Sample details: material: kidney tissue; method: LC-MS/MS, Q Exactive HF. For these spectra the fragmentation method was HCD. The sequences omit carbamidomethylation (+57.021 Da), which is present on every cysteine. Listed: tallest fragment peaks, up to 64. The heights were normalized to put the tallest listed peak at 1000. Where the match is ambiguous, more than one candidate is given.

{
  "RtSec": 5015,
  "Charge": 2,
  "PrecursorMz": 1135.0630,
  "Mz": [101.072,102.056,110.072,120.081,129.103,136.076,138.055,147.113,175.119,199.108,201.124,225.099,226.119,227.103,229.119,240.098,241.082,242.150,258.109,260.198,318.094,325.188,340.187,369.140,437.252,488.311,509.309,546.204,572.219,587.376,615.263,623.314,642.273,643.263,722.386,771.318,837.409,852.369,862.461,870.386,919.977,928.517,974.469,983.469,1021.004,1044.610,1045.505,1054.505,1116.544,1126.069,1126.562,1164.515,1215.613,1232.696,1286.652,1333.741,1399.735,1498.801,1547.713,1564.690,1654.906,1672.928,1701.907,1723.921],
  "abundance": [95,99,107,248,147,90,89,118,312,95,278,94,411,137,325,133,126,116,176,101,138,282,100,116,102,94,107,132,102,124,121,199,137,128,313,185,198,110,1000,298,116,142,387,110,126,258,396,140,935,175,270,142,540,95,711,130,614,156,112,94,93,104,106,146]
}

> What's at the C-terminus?
Arginine, i.e. R.

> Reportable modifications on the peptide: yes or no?
No reportable modification.

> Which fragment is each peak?
| m/z | ion |
|---|---|
| 175.119 | y1 +R |
| 437.252 | y3 +YV |
| 623.314 | y5 +GE |
| 722.386 | y6 +V |
| 837.409 | y7 +D |
| 974.469 | y8 +H |
| 1045.505 | y9 +A |
| 1116.544 | y10 +A |
| 1215.613 | y11 +V |
| 1286.652 | y12 +A |
| 1399.735 | y13 +L |
| 1498.801 | y14 +V |
| 1723.921 | y16 +PQ |
| 862.461 | y16^2+ |
| 919.977 | y17^2+ +D |
| 1021.004 | y19^2+ +SD |
| 229.119 | b2 +EV |
| 546.204 | b5 +SDD |
| 643.263 | b6 +P |
| 771.318 | b7 +Q |
| 870.386 | b8 +V |
| 983.469 | b9 +L |
| 1054.505 | b10 +A |
| 852.369 | b8-H2O |
| 102.056 | a1 |
| 201.124 | a2 |
| 615.263 | a6 |
| 226.119 | internal-PQ |
| 242.150 | internal-AVA |
| 318.094 | internal-SDD |
| 325.188 | internal-PQV |
| 509.309 | internal-PQVLA |
| 101.072 | imm. Q |
| 110.072 | imm. H |
| 136.076 | imm. Y |

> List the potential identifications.
EVSDDPQVLAVAAHDVGEYVR
Assignment confidence: 0.99

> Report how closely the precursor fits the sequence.
The theoretical m/z is 1135.0584, which gives an error of +4.1 ppm.

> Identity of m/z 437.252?
The identity of the m/z 437.252 peak is y3: the last 3 residues (YVR), charge 1+.

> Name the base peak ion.
m/z 862.461 is due to y16^2+, that is, the last 16 residues (PQVLAVAAHDVGEYVR), charge 2+.

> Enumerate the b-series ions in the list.
b2, b5, b6, b7, b8, b9 and b10.